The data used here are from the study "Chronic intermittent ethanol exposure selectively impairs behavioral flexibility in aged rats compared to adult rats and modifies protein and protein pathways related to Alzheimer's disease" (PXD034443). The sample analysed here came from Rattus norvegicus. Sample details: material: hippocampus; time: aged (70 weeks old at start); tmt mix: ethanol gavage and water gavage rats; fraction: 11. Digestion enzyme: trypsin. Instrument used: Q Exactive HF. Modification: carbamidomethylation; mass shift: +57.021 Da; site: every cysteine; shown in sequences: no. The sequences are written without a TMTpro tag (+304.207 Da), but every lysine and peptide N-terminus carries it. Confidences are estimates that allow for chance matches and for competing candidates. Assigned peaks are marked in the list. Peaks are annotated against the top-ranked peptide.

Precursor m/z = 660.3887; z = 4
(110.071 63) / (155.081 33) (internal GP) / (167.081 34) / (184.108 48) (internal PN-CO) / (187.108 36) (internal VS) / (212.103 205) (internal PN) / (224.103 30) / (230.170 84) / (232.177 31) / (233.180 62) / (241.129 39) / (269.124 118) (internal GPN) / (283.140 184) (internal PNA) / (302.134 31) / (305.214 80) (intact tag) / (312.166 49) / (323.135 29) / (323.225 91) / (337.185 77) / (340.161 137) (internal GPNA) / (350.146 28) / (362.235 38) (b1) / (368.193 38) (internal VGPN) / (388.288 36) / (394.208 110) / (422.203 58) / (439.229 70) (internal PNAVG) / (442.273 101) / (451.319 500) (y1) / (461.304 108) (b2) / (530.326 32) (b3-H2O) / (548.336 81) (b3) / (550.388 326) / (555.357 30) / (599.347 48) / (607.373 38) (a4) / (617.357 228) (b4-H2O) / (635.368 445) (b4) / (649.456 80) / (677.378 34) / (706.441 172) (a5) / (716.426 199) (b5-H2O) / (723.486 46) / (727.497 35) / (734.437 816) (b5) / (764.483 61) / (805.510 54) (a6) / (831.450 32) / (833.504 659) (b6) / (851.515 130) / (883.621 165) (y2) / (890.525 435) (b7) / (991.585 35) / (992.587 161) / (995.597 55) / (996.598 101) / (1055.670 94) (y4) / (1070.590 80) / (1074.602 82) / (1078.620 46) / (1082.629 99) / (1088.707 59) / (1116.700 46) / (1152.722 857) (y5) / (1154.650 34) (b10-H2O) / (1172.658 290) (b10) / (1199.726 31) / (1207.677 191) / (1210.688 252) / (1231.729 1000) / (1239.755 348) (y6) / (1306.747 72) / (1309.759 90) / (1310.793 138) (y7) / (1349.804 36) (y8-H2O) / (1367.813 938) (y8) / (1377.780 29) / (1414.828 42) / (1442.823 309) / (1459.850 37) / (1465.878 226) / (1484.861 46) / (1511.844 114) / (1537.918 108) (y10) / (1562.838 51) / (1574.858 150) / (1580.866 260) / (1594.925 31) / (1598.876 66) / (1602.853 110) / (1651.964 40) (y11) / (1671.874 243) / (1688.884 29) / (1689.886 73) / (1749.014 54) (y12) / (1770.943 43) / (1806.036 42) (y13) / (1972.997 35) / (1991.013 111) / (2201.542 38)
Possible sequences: {"GVSSVVGPNAVGASPGDKK": "99%"}
Mods: only the fixed ones; Molecular formula: C97[13C]21H199N25[15N]6O35; Precursor mass error: -0.6 ppm; Share of listed intensity explained: 56%; Bond coverage: 17 of 18; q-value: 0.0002; Measured neutral mass: 2637.526 Da; Order taken from the database: G16-D17